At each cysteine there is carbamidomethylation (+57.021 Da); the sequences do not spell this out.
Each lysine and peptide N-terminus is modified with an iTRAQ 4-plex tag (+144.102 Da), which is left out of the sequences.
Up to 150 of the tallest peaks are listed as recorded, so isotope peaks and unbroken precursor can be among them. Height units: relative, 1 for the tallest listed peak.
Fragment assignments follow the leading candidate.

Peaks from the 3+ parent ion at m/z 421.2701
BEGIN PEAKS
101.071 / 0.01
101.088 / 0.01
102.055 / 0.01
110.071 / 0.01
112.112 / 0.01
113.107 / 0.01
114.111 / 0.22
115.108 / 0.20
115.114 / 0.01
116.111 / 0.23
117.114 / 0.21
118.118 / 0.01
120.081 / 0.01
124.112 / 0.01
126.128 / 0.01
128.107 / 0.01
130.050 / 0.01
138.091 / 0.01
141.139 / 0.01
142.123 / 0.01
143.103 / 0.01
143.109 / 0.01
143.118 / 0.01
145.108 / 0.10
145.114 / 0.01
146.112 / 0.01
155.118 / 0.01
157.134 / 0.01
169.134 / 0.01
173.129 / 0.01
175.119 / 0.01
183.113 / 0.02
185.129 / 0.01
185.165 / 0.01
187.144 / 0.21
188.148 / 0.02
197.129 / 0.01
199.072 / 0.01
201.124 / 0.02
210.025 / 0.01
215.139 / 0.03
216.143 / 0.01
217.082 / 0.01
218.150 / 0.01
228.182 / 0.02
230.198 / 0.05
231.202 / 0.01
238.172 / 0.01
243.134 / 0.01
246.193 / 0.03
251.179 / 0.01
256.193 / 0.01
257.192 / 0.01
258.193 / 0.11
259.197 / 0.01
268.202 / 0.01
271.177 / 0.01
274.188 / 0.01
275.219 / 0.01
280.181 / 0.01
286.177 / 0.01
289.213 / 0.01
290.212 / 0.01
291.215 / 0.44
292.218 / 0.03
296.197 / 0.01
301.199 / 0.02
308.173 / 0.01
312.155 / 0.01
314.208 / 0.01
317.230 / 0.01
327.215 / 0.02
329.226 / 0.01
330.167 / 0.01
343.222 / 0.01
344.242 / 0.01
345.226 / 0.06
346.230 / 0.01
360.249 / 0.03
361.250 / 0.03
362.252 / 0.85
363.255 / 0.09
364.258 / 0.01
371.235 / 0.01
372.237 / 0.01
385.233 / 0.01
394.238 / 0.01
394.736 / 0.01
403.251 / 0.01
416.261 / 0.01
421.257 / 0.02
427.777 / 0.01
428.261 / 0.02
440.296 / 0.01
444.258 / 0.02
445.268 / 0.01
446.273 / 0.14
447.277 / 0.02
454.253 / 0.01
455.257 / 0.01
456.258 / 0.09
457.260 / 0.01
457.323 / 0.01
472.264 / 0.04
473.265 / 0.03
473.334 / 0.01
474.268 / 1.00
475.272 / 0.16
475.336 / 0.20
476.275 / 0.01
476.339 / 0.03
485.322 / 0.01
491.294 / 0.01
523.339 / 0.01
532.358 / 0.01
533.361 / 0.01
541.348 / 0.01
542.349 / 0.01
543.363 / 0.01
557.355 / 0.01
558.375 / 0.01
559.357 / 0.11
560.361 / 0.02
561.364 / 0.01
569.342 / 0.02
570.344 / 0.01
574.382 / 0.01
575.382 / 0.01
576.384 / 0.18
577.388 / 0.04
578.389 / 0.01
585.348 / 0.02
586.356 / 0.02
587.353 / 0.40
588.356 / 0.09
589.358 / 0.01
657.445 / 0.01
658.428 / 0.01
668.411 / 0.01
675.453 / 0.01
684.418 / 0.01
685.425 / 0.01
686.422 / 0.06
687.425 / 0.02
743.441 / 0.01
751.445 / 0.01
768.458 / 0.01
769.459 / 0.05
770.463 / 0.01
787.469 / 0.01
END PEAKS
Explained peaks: 291.215: y1, 362.252: y2, 475.336: y3, 238.172: y3++, 576.384: y4, 675.453: y5, 258.193: b1, 345.226: b2, 474.268: b3, 587.353: b4, 686.422: b5, 787.469: b6, 274.188: y1-NH3, 344.242: y2-H2O, 457.323: y3-H2O, 558.375: y4-H2O, 559.357: y4-NH3, 280.181: y4-NH3++, 657.445: y5-H2O, 658.428: y5-NH3, 329.226: y5-H2O++, 327.215: b2-H2O, 456.258: b3-H2O, 569.342: b4-H2O, 668.411: b5-H2O, 769.459: b6-H2O, 230.198: a1, 317.230: a2, 446.273: a3, 157.134: internal LA-CO, 173.129: internal VT-CO, 183.113: internal VT-H2O, 185.129: internal LA, 187.144: internal TL-CO, 197.129: internal TL-H2O, 199.072: internal SE-H2O, 201.124: internal VT, 215.139: internal TL, 217.082: internal SE, 243.134: internal EI, 286.177: internal TLA, 296.197: internal IVT-H2O, 312.155: internal SEI-H2O, 314.208: internal IVT, 330.167: internal SEI, 102.055: immonium E, 145.108: intact tag, 114.111: reporter ion, 115.108: reporter ion, 115.114: reporter ion, 116.111: reporter ion, 117.114: reporter ion, 118.118: reporter ion 13C, 146.112: intact tag 13C, 188.148: internal TL-CO 13C, 216.143: internal TL 13C, 231.202: a1 13C, 259.197: b1 13C, 292.218: y1 13C, 346.230: b2 13C, 363.255: y2 13C, 364.258: y2 13C2, 447.277: a3 13C, 457.260: b3-H2O 13C, 475.272: b3 13C, 476.275: b3 13C2, 476.339: y3 13C, 560.361: y4-NH3 13C, 561.364: y4-NH3 13C2, 570.344: b4-H2O 13C, 577.388: y4 13C, 578.389: y4 13C2, 588.356: b4 13C, 589.358: b4 13C2, 687.425: b5 13C, 770.463: b6-H2O 13C
Possible identities: {"LSEIVTLAK": "99%"}
Modified residues: only the fixed ones | Mass error: -1.0 ppm | Explained intensity: 90% | Bond coverage: 8 of 8 | Source protein: Succinate--CoA ligase [ADP-forming] subunit beta, mitochondrial (Sucla2, Q9Z2I9) | Protein positions: 443-451

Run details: Sample from Mus musculus. The sample: material: sperm; itraq mix: Cmtm4 knockout and wild type. Cleaved with trypsin. MS/MS acquired on Q Exactive.